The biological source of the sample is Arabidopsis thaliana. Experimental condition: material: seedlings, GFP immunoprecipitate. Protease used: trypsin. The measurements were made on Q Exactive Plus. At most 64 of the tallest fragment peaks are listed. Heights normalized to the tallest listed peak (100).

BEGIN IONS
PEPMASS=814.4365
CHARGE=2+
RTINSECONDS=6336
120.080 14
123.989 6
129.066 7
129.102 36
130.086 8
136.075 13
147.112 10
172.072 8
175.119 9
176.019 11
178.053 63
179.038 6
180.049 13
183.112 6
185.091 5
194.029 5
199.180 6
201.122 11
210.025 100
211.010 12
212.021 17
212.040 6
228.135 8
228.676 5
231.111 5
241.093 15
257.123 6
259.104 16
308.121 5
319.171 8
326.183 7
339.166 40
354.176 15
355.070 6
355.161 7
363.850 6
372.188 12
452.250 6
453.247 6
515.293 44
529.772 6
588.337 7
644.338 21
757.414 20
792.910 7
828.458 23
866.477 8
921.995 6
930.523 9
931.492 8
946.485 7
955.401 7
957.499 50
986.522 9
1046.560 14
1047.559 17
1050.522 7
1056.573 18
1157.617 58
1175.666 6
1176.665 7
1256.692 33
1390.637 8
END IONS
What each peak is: 172.072 = b2, 231.111 = a3, 241.093 = b3-H2O, 259.104 = b3, 319.171 = y3, 354.176 = b4-H2O, 355.161 = b4-NH3, 372.188 = b4, 453.247 = b5-H2O, 515.293 = y5, 644.338 = y6, 757.414 = y7, 828.458 = y8, 957.499 = y9, 1056.573 = y10, 1157.617 = y11, 1256.692 = y12
Leading candidate: GNSIVTVEALEPVGRS [0.99]
Mods: none
Formula: C69H118N20O25
Error: +0.5 ppm
Matched intensity: 38%
Backbone bonds with an ion: 11 of 15
Order not fixed by the main ion series: G1-N2, P12-V13, G14-S16